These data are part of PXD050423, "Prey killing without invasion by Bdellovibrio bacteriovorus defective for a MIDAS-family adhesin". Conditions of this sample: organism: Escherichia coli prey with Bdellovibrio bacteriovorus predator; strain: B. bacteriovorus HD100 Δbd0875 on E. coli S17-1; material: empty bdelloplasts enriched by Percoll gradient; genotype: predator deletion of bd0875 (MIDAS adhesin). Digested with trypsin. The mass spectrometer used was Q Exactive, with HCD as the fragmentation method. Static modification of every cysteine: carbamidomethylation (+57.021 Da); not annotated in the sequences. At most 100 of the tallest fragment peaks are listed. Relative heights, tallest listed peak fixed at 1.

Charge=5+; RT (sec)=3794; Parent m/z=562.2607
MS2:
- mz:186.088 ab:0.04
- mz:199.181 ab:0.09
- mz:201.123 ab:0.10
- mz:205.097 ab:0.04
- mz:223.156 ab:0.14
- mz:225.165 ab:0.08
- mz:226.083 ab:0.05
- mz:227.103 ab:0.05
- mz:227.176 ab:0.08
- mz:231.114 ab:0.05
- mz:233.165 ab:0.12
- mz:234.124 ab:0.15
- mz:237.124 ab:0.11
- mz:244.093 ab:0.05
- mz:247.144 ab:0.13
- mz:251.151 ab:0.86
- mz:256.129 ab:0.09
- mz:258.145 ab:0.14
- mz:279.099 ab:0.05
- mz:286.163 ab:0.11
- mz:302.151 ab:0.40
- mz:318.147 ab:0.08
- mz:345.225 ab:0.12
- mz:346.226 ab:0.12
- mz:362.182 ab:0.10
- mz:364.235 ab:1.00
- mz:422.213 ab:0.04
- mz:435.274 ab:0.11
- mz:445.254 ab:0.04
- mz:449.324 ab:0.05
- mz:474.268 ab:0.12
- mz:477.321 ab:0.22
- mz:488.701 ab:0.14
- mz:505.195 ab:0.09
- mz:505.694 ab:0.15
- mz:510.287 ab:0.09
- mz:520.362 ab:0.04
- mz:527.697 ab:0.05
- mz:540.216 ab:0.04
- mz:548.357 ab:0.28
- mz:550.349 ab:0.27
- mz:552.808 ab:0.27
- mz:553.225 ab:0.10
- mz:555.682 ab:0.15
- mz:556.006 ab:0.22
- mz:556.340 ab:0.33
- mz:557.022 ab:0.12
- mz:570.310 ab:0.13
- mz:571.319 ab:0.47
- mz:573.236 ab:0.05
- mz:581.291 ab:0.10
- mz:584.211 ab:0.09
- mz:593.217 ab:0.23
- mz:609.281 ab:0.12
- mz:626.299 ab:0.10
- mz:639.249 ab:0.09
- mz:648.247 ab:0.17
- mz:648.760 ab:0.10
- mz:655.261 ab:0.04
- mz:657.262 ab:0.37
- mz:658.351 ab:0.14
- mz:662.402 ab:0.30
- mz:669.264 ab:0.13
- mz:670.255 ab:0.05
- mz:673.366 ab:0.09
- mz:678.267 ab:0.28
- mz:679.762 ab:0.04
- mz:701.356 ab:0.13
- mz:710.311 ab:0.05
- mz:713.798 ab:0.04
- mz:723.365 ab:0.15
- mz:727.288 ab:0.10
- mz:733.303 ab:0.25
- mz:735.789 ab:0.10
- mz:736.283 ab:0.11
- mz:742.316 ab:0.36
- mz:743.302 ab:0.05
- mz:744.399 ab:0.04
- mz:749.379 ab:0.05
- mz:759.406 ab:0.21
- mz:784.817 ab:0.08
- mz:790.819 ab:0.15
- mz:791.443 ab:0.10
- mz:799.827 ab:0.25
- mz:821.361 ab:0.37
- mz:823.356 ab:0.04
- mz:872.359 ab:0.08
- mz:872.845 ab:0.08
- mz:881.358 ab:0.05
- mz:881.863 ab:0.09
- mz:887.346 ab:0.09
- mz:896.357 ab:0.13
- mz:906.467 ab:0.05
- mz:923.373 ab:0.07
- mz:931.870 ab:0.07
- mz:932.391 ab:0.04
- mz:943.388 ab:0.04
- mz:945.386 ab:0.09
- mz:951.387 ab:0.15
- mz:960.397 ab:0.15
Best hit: unidentified